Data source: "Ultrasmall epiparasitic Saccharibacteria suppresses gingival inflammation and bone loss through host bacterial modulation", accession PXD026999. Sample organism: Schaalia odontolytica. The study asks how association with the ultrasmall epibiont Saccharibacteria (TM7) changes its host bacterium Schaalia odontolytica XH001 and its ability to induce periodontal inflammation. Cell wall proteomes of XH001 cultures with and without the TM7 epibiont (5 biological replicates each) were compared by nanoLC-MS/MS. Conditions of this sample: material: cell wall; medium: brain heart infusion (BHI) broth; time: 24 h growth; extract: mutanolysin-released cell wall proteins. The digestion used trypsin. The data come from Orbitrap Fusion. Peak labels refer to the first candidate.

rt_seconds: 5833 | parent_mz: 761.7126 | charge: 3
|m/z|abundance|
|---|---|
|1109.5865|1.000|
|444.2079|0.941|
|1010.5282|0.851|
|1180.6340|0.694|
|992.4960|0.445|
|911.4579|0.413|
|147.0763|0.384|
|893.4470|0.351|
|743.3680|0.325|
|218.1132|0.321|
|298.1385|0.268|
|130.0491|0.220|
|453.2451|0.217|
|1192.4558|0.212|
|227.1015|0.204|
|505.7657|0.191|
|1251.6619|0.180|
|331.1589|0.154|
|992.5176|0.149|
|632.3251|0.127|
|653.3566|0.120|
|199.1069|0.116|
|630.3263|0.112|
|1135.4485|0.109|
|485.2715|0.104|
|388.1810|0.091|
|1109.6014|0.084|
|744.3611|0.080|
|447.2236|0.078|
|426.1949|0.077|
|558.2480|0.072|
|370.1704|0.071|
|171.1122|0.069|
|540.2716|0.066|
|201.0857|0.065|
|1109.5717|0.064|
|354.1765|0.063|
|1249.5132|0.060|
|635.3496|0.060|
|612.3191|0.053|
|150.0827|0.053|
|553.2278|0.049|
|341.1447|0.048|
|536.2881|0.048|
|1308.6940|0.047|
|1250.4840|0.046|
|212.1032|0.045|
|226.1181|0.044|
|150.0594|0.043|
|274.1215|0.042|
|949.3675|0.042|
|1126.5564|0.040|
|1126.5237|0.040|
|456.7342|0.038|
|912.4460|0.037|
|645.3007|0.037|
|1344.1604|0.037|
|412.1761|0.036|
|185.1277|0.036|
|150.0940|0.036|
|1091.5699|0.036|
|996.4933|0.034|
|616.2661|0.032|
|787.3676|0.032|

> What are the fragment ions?
mz,ion
147.08,y1
218.11,y2
444.21,y4
558.25,y5
787.37,y8
226.12,b3
354.18,b5
453.25,b6
653.36,b8
911.46,b11
1010.53,b12
1109.60,b13
1180.63,b14
1251.66,b15
1308.69,b16
130.05,y1-NH3
201.09,y2-NH3
426.19,y4-H2O
536.29,b7-H2O
635.35,b8-H2O
893.45,b11-H2O
992.52,b12-H2O
1091.57,b13-H2O
171.11,internal AV
199.11,internal PE-CO
212.10,internal NP
227.10,internal PE
298.14,internal PEA
331.16,internal TASA
341.14,internal NPE
370.17,internal SANP

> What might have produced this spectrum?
{"GPAGAVTVGNSVVAAGSTASANPEAQ": "high"}

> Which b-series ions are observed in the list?
b3, b5, b6, b8, b11, b12, b13, b14, b15 and b16.

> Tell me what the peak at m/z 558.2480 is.
Ion y5 is the peak at m/z 558.2480: the last 5 residues (NPEAQ), charge 1+.